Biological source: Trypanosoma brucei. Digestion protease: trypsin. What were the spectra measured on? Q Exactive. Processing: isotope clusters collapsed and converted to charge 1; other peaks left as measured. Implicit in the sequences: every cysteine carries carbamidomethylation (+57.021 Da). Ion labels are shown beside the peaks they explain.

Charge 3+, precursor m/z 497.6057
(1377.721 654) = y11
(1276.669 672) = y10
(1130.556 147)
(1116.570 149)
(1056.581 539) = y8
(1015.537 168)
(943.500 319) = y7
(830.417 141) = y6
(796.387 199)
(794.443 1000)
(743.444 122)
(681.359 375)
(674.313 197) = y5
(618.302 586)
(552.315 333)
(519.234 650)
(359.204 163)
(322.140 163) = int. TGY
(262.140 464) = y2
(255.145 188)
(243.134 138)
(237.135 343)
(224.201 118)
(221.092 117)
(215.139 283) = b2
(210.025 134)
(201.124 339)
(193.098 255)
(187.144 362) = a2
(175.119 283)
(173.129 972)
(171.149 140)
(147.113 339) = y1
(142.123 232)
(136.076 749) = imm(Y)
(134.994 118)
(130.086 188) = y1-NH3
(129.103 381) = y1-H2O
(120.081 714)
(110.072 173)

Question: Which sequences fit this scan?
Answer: ITGYLIRPWEDK (near certain)